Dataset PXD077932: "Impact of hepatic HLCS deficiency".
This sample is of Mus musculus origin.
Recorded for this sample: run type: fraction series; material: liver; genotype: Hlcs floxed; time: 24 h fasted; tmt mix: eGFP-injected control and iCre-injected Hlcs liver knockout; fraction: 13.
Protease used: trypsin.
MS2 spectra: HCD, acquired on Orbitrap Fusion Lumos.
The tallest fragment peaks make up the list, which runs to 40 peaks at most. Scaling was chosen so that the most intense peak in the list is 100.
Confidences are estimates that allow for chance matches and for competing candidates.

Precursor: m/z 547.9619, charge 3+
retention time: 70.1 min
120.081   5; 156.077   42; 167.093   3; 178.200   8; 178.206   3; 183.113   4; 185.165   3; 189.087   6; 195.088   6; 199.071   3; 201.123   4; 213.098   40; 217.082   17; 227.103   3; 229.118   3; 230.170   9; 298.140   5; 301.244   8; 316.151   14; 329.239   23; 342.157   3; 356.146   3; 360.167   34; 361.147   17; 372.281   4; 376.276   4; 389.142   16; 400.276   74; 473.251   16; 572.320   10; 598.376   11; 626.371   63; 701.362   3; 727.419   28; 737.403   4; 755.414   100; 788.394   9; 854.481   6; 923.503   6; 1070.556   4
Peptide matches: {"[TMT6plex]-VAPEEVSEVIFGH": "99%"}
Theoretical neutral mass: 1640.8613 Da
Cleavage: one end was not made by the enzyme
Residues whose order the peaks leave open: P3-E4
Fragment assignments: 156.077 y1, 213.098 y2, 360.167 y3, 473.251 y4, 572.320 y5, 701.362 y6, 788.394 y7, 329.239 b1, 400.276 b2, 626.371 b4, 755.414 b5, 854.481 b6, 1070.556 b8, 195.088 y2-H2O, 342.157 y3-H2O, 737.403 b5-H2O, 923.503 b7-H2O, 301.244 a1, 372.281 a2, 598.376 a4, 727.419 a5, 189.087 internal SE-CO, 199.071 internal SE-H2O, 201.123 internal EV-CO, 217.082 internal SE, 227.103 internal PE, 229.118 internal EV, 298.140 internal APE, 316.151 internal EVS, 356.146 internal PEE, 120.081 F immonium, 230.170 cleaved tag